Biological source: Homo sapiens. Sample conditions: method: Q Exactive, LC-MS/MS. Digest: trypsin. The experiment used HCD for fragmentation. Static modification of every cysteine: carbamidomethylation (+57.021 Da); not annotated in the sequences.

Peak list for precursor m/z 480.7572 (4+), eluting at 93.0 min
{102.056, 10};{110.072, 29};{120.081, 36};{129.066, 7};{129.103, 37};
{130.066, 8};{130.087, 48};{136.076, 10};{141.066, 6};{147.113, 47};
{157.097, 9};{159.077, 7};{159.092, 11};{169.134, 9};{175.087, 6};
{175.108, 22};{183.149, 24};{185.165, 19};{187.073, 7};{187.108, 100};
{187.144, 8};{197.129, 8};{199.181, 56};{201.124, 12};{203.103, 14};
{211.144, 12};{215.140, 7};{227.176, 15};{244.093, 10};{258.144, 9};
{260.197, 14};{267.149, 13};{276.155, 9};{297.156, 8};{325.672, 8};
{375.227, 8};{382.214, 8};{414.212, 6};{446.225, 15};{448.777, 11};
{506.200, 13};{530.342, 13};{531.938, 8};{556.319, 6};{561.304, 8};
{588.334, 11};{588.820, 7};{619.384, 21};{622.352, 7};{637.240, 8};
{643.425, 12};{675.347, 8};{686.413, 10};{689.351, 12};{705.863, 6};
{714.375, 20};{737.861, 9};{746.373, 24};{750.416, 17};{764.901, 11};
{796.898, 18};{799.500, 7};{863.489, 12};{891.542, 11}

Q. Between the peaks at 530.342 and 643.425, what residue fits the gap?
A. The spacing of 113.083 matches leucine or isoleucine (L/I), whose residue mass is 113.084.

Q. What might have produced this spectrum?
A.
1. LLTTNSDHM[Oxidation]TFLQRVK | 99%

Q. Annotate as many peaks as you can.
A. immonium H (110.072), immonium F (120.081), y1-H2O (129.103), y1-NH3 (130.087), y1 (147.113), a2 (199.181), b2 (227.176), y4 (530.342), y5 (643.425), y11^2 (689.351), y12-CH4SO^2 (714.375), y12-NH3^2 (737.861), y12^2 (746.373), y13-CH4SO^2 (764.901), y13^2 (796.898), y7 (891.542)